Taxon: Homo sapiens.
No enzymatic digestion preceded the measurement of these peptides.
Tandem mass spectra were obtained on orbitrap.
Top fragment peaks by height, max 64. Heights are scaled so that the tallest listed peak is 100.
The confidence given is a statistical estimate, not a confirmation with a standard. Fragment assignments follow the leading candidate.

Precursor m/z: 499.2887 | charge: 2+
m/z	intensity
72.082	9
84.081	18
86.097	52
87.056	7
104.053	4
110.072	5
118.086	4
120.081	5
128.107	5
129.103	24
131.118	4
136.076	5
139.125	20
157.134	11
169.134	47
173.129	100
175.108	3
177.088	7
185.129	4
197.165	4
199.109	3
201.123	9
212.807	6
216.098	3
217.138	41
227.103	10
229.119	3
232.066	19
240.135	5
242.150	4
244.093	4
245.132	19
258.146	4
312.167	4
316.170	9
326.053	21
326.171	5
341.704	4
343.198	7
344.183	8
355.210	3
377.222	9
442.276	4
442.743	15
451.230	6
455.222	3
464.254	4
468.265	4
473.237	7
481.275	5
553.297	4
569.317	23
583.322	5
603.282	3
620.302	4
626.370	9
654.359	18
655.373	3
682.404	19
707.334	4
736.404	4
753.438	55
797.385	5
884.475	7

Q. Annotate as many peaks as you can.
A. y1 at 118.086; y2 at 175.108; y3 at 312.167; y4 at 468.265; y5 at 569.317; y6 at 682.404; y6^2 at 341.704; y7 at 753.438; y7^2 at 377.222; y8 at 884.475; y8^2 at 442.743; b2 at 245.132; b3 at 316.170; a2 at 217.138; internal AITR at 442.276; imm. V at 72.082; imm. L/I at 86.097; imm. M at 104.053; imm. H at 110.072

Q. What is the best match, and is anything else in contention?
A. LMAITRHGV (confidence 0.90)

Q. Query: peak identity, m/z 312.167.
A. Identity of m/z 312.167: y3 - the last 3 residues (HGV), charge 1+.

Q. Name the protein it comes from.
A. DNA-directed RNA polymerase II subunit RPB1 (POLR2A, P24928), residues 1411 to 1419.

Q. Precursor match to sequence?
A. +9.0 ppm, based on a calculated m/z of 499.2842.